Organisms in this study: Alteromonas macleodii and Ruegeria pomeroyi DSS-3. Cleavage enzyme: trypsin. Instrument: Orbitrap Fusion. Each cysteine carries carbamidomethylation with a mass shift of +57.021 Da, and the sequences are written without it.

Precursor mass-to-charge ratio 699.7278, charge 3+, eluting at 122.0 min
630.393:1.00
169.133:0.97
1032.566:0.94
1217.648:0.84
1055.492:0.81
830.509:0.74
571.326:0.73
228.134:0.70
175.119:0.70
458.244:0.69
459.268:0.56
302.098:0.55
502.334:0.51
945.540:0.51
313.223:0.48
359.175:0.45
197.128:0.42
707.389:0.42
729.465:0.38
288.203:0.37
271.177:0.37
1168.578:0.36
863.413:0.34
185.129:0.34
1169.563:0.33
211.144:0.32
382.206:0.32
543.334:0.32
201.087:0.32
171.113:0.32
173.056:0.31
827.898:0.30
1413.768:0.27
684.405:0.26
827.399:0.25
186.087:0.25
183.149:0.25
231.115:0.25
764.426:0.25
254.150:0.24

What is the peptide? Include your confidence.
IGGIMVLPVGQSDTVQTLIR
Posterior probability: 99%

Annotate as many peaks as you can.
y1 175.12
y2 288.20
y4 502.33
y5 630.39
y6 729.47
y7 830.51
y8 945.54
y9 1032.57
y11 1217.65
y13 1413.77
y13++ 707.39
b2 171.11
b3 228.13
b6 571.33
b7 684.41
y2-NH3 271.18
a6 543.33
int(PV-CO) 169.13
int(LP-CO) 183.15
int(GQ) 186.09
int(PV) 197.13
int(LP) 211.14
int(MV) 231.12
int(PVG) 254.15
int(GGIM) 359.18
int(PVGQ) 382.21

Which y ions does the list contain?
y1, y2, y4, y5, y6, y7, y8, y9, y11 and y13.

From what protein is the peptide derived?
Protein-L-isoaspartate O-methyltransferase (pcm, Q5LQ09, Ruegeria pomeroyi), residues 167 to 186.

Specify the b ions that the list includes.
b2, b3, b6 and b7.

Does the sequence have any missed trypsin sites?
No site was missed.